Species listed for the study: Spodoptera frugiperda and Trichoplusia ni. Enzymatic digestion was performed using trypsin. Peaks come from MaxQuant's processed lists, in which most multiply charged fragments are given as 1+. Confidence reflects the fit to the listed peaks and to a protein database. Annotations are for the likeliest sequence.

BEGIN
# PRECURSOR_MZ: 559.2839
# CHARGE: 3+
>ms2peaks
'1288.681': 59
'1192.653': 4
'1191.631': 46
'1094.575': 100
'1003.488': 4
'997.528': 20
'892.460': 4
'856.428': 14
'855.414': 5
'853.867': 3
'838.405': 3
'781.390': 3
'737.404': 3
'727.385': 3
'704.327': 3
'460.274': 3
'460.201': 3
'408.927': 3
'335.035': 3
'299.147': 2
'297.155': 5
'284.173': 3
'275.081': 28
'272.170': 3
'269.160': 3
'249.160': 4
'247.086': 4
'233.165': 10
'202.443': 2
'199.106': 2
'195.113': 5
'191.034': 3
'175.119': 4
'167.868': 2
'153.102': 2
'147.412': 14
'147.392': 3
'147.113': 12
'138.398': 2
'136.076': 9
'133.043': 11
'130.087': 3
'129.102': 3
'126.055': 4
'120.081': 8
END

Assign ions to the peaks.
133.043 [imm(C(cam))], 136.076 [imm(Y)], 175.119 [y(1)], 195.113 [internal PP], 247.086 [a(3)], 275.081 [b(3)], 737.404 [y(7)], 997.528 [y(9)], 1094.575 [y(10)], 1191.631 [y(11)], 1288.681 [y(12)]

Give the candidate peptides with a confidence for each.
GGC[Carbamidomethyl]LPPPPYGASPLHR (prob. 99%)

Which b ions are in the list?
b3.

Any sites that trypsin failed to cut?
Missed sites: 0.

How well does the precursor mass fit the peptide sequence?
Error in ppm: -0.1 (calculated m/z 559.2840).

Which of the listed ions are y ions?
y1, y7, y9, y10, y11 and y12.